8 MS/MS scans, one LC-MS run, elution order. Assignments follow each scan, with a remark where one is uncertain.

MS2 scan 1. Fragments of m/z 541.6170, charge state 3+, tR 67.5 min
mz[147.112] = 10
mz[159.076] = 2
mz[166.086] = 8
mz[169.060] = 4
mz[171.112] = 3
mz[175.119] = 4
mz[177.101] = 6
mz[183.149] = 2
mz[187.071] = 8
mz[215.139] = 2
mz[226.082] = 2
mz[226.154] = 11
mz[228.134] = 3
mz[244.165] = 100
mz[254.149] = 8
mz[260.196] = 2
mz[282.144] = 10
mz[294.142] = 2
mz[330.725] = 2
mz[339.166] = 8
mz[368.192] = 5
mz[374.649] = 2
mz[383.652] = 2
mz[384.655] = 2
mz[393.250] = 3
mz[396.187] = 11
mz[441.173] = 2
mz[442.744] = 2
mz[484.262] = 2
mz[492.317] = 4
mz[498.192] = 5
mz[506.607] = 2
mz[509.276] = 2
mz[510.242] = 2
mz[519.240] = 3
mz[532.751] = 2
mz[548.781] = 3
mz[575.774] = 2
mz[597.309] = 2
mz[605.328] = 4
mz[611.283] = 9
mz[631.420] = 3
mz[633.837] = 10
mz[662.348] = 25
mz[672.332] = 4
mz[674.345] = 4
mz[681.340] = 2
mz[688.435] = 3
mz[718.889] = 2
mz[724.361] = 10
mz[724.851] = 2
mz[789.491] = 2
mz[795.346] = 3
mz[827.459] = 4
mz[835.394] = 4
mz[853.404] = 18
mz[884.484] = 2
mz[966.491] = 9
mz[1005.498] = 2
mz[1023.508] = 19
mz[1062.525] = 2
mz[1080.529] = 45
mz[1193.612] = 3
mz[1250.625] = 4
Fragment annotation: 244.165 -> y2 | 662.348 -> y12 2+ | 396.187 -> b5-H2O | 226.154 -> y2-H2O | 282.144 -> b3-H2O | 147.112 -> y1 | 633.837 -> y11 2+ | 339.166 -> b4-H2O | 187.071 -> b2 | 498.192 -> int(H[+57.0215]TSD) | 169.060 -> b2-H2O | 605.328 -> y10 2+ | 228.134 -> int(GLG) | 171.112 -> int(GL) | 548.781 -> y9 2+ | 681.340 -> b13-H2O 2+ | 509.276 -> b6-H2O | 484.262 -> y8 2+ | 718.889 -> y13 2+ | 159.076 -> a2
First choice: EGLGGLELLH[+57.0215]TSDPK
Estimated probability: 65%
Not ruled out: EGLGGLELLHTSD[+57.0215]PK (5%)
Positional isomers that this scan does not fully resolve.

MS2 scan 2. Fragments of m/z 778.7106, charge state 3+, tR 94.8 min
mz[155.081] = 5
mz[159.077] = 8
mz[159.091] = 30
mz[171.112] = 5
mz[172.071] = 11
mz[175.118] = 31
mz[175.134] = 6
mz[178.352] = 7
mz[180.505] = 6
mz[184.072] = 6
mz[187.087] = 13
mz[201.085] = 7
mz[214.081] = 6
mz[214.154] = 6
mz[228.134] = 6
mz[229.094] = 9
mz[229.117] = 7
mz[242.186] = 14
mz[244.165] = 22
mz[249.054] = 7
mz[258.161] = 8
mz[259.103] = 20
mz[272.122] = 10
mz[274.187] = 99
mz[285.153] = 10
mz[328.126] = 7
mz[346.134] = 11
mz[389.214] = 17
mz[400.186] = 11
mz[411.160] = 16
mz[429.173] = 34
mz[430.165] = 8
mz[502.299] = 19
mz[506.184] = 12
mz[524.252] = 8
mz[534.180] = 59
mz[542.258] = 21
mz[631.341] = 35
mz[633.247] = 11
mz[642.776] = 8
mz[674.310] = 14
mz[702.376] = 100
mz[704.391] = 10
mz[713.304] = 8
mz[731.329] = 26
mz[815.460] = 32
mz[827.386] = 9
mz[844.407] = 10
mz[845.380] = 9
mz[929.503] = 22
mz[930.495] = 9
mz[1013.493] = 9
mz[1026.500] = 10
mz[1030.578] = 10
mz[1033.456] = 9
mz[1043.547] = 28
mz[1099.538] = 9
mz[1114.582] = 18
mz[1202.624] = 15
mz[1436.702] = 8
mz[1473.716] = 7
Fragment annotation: 702.376 -> y6 | 274.187 -> y2 | 631.341 -> y5 | 429.173 -> b4-H2O | 815.460 -> y7 | 175.118 -> y1 | 1043.547 -> y9 | 731.329 -> b7 | 929.503 -> y8 | 542.258 -> b5-H2O | 259.103 -> b2 | 502.299 -> y4 | 1114.582 -> y10 | 389.214 -> y3 | 674.310 -> b6 | 172.071 -> int(NG) | 346.134 -> b3 | 844.407 -> b8 | 285.153 -> int(LNG) | 827.386 -> b8-NH3 | 229.094 -> int(NN) | 159.077 -> int(SA) | 328.126 -> b3-H2O | 201.085 -> int(AE) | 229.117 -> int(LD) | 228.134 -> int(LN) | 171.112 -> int(GL)
First choice: [+57.0215]-SNSTLNGLDSSSANNLAELDVR
Estimated probability: 70%

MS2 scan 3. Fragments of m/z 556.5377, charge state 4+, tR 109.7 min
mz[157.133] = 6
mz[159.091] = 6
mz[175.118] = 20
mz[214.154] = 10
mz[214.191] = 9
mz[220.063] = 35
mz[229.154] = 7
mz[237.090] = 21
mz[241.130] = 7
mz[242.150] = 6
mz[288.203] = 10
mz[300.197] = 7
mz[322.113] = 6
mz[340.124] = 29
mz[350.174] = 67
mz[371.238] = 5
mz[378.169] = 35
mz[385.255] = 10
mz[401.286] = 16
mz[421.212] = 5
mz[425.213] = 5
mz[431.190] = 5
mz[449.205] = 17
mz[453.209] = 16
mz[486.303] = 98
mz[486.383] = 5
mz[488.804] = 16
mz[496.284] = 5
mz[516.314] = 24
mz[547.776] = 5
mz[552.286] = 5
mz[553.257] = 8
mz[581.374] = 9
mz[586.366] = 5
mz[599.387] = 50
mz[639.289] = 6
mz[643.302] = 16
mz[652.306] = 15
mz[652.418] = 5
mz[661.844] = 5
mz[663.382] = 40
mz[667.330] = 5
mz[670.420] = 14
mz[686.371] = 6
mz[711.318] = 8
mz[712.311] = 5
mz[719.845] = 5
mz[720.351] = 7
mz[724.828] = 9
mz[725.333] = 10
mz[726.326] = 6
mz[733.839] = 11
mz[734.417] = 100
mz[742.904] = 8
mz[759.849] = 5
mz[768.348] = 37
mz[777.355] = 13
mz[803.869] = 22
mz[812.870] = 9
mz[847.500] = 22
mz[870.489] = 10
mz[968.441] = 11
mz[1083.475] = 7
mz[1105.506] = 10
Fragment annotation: 486.303 -> y4 | 599.387 -> y5 | 768.348 -> b13-H2O 2+ | 340.124 -> b3 | 803.869 -> b14-H2O 2+ | 449.205 -> int(PTYS) | 453.209 -> b4 | 643.302 -> b11-H2O 2+ | 652.306 -> b11 2+ | 670.420 -> y6 | 777.355 -> b13 2+ | 968.441 -> b8 | 733.839 -> b12 2+ | 1105.506 -> b9 | 725.333 -> b12-H2O 2+ isotope | 385.255 -> y3 | 812.870 -> b14 2+ | 724.828 -> b12-H2O 2+ | 581.374 -> y5-H2O | 553.257 -> b9 2+ | 229.154 -> y2 | 300.197 -> y5 2+ | 322.113 -> b3-H2O | 639.289 -> b5 | 726.326 -> b6 | 159.091 -> immonium W | 425.213 -> a4 | 371.238 -> int(LTR) | 652.418 -> y6-H2O
First choice: DSHIWSIEHPTYSALTRPL
Estimated probability: 99%
Elemental formula: C101H151N27O30
Calculated monoisotopic mass: 2222.1120 Da
Share of listed intensity explained: 46%
Cleavages seen: 13 of 18

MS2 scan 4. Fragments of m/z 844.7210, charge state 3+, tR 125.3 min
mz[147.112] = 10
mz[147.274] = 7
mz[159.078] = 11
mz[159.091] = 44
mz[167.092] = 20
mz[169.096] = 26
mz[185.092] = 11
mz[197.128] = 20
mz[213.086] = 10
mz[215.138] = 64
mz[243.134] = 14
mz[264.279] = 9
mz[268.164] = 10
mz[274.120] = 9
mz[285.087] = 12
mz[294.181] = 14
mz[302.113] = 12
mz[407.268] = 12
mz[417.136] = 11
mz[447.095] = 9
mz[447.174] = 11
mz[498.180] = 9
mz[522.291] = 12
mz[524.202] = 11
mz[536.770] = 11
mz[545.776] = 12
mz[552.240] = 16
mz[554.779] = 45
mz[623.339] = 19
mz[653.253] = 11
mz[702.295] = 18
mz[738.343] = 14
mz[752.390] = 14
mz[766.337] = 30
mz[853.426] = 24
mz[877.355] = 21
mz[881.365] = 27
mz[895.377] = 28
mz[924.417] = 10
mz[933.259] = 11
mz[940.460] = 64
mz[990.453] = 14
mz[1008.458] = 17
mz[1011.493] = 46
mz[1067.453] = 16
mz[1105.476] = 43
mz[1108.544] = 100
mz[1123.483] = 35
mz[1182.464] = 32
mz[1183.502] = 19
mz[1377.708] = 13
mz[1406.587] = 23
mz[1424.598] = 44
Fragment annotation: 1108.544 -> y10 | 215.138 -> a2 | 940.460 -> y8 | 1011.493 -> y9 | 554.779 -> y10 2+ | 1424.598 -> b11 | 159.091 -> immonium W | 1105.476 -> b9-H2O | 1123.483 -> b9 | 766.337 -> b6 | 895.377 -> b7 | 169.096 -> int(PA) | 853.426 -> y7 | 1406.587 -> b11-H2O | 877.355 -> b7-H2O | 623.339 -> y5 | 1008.458 -> b8 | 552.240 -> int(H[+57.0215]ELD) | 752.390 -> y6 | 990.453 -> b8-H2O | 738.343 -> a6 | 243.134 -> b2 | 294.181 -> y2 | 522.291 -> y4 | 545.776 -> y10-H2O 2+ | 302.113 -> int(DW) | 407.268 -> y3 | 447.174 -> int(TETD) | 159.078 -> int(AS) | 185.092 -> int(DP-CO) | 417.136 -> int(DWD) | 213.086 -> int(DP) | 147.112 -> y1 | 274.120 -> int(DW-CO)
First choice: EIAEEH[+57.0215]ELDWDPASTETDLFK
Estimated probability: 50%
Not ruled out: EIAEE[+57.0215]HELDWDPASTETDLFK (10%); EIAE[+57.0215]EHELDWDPASTETDLFK (10%)
Positional isomers that this scan does not fully resolve.

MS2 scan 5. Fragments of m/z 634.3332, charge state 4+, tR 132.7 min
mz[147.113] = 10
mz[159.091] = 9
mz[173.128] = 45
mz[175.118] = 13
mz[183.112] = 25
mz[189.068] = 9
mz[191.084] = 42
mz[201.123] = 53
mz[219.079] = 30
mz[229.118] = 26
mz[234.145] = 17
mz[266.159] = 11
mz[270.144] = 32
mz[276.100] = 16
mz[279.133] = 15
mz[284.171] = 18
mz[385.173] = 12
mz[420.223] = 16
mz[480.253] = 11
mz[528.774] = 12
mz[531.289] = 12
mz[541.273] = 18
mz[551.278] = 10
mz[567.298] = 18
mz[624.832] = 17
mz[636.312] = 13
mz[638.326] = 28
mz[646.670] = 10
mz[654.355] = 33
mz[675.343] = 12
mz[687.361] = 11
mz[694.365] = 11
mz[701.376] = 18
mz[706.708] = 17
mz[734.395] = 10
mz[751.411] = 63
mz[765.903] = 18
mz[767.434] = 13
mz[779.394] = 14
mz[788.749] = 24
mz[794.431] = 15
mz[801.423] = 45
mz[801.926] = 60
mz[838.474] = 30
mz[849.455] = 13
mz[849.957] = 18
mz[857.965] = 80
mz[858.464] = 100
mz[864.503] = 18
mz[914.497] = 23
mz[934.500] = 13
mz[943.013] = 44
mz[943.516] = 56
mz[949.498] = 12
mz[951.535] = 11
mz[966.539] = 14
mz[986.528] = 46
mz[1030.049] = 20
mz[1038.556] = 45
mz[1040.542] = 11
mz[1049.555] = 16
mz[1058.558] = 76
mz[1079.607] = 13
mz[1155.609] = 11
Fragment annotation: 858.464 -> y14 2+ isotope | 857.965 -> y14 2+ | 1058.558 -> y19 2+ | 801.926 -> y13 2+ isotope | 943.516 -> y16 2+ isotope | 201.123 -> b2 | 986.528 -> y17 2+ | 801.423 -> y13 2+ | 173.128 -> a2 | 943.013 -> y16 2+ | 191.084 -> int(SM-CO) | 654.355 -> y5 | 270.144 -> b3-H2O | 219.079 -> int(SM) | 838.474 -> y7 | 183.112 -> b2-H2O | 914.497 -> y15 2+ | 1030.049 -> y18 2+ | 765.903 -> y12 2+ | 284.171 -> y2 | 701.376 -> y11 2+ | 541.273 -> y4 | 849.957 -> y14-NH3 2+ isotope | 1049.555 -> y19-H2O 2+ | 276.100 -> int(SMG) | 966.539 -> y8 | 1079.607 -> y9 | 849.455 -> y14-NH3 2+ | 934.500 -> y16-NH3 2+ | 767.434 -> y6 | 949.498 -> y8-NH3 | 266.159 -> y2-H2O | 147.113 -> y1 | 189.068 -> int(MG)
First choice: LSSMGSSGILAEH[+57.0215]QLQALLQEHK
Estimated probability: 70%

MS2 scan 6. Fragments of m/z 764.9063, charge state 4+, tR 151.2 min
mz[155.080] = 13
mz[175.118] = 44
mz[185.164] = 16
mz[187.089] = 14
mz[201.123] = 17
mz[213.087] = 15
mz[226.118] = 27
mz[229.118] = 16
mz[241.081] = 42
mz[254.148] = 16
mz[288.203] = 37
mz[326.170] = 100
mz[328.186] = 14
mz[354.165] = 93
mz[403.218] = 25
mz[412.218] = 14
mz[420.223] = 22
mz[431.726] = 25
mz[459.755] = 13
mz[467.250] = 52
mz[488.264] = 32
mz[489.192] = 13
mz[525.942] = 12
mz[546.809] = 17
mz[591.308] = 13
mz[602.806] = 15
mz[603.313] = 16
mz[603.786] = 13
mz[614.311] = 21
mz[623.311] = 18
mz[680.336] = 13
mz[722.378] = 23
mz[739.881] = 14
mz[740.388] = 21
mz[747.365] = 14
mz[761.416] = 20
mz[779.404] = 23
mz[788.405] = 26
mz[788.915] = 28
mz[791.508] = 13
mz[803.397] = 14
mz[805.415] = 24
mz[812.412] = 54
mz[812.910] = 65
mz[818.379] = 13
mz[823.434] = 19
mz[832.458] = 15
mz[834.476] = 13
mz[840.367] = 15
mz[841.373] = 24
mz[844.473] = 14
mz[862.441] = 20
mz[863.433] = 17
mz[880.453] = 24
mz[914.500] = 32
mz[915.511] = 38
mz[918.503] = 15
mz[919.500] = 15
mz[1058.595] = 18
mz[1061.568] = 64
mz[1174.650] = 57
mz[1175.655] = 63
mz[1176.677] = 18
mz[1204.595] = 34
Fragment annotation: 326.170 -> int(DLP) | 812.910 -> y16 2+ isotope | 812.412 -> y16 2+ | 175.118 -> y1 | 1204.595 -> y12 | 488.264 -> b9-H2O 2+ | 431.726 -> b8-H2O 2+ | 880.453 -> b8 | 779.404 -> b7 | 420.223 -> int(PPPQ) | 761.416 -> y7 | 862.441 -> b8-H2O | 546.809 -> b10 2+ | 603.313 -> y12 2+ isotope | 832.458 -> y8 | 602.806 -> y12 2+ | 918.503 -> b17-NH3 2+ | 803.397 -> y16-H2O 2+ | 328.186 -> int(VLD) | 591.308 -> y5 | 680.336 -> b6
First choice: H[+57.0215]TALEAVTIVLDLPPPQPGSMAGLTSIDR
Estimated probability: 20%
Not ruled out: [+57.0215]-HTALEAVTIVLDLPPPQPGSMAGLTSIDR (10%)
Positional isomers that this scan does not fully resolve.

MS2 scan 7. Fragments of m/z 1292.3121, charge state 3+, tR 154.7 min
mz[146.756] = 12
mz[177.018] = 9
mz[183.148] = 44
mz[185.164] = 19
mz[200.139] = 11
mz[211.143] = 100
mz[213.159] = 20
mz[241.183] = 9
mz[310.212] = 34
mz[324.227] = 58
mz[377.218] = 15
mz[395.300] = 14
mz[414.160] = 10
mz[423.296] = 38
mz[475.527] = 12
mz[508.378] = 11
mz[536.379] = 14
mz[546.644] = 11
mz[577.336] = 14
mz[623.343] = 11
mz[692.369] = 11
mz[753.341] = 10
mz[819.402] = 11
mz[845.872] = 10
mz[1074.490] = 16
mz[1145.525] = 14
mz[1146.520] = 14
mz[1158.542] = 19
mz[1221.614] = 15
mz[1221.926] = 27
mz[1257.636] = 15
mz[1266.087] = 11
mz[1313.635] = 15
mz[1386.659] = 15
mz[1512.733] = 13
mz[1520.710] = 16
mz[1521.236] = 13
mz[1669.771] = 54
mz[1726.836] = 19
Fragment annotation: 211.143 -> int(LP) | 324.227 -> int(LPL) | 1669.771 -> y15 | 183.148 -> int(LP-CO) | 423.296 -> b4 | 310.212 -> b3 | 213.159 -> b2 | 185.164 -> a2 | 1726.836 -> y32 2+ | 1158.542 -> y10 | 1520.710 -> y28 2+ | 1386.659 -> y12 | 377.218 -> y3 | 1257.636 -> y11 | 577.336 -> y5 | 395.300 -> a4 | 536.379 -> b5 | 1266.087 -> y23 2+ | 692.369 -> y6 | 414.160 -> int(PSDN)
First choice: VLPLLPSDNPGIQHQAPAN[+0.9840]LEGPEEVTSMFDSIVMK
Estimated probability: 65%
Not ruled out: VLPLLPSDNPGIQHQ[+0.9840]APANLEGPEEVTSMFDSIVMK (15%); VLPLLPSDN[+0.9840]PGIQHQAPANLEGPEEVTSMFDSIVMK (10%)
Positional isomers that this scan does not fully resolve.

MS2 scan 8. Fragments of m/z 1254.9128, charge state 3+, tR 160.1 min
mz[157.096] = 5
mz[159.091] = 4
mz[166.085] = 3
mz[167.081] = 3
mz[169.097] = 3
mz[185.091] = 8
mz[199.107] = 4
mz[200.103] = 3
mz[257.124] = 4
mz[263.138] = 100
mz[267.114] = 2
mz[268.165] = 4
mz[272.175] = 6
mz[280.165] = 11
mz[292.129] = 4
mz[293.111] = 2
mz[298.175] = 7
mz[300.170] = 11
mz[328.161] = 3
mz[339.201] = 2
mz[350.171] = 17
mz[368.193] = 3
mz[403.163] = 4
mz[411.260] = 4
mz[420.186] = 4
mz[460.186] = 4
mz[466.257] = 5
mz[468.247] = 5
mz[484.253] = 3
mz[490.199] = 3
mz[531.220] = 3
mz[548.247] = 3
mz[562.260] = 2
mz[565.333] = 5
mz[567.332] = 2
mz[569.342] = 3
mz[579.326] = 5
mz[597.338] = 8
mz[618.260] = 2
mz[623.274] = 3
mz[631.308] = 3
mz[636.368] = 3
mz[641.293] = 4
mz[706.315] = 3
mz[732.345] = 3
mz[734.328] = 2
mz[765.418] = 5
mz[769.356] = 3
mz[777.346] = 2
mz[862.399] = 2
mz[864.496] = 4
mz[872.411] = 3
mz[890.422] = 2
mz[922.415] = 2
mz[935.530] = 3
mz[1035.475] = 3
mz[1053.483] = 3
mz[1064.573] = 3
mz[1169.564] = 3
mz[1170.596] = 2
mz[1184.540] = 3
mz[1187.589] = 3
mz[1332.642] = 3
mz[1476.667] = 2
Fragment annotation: 263.138 -> y2 | 350.171 -> y3 | 300.170 -> b2 | 280.165 -> int(PSL-H2O) | 185.091 -> int(PS) | 597.338 -> b5 | 298.175 -> int(PSL) | 272.175 -> a2 | 565.333 -> int(PSLPAV) | 157.096 -> int(PS-CO) | 579.326 -> b5-H2O | 468.247 -> int(PAVAE) | 765.418 -> b7 | 268.165 -> int(PAV) | 641.293 -> y6 | 257.124 -> int(QQ) | 159.091 -> immonium W | 292.129 -> int(QY) | 420.186 -> int(QQY) | 864.496 -> b8 | 169.097 -> int(PA) | 200.103 -> int(AQ) | 1064.573 -> b10 | 167.081 -> int(PS-H2O) | 328.161 -> int(AQQ) | 623.274 -> y6-H2O | 569.342 -> a5 | 631.308 -> int(PAVAEY) | 484.253 -> b4 | 769.356 -> y7 | 935.530 -> b9 | 166.085 -> y1 | 339.201 -> int(PAVA) | 293.111 -> int(EY)
First choice: LWPSLPAVAEYTGTYMYEGSGFMATAAQQYGASPF
Estimated probability: 90%
Elemental formula: C174H244N38O52S2
Calculated monoisotopic mass: 3761.7058 Da
Share of listed intensity explained: 75%
Cleavages seen: 12 of 34

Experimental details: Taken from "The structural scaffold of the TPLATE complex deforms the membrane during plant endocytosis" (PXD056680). Source species: Arabidopsis thaliana. Digested with trypsin.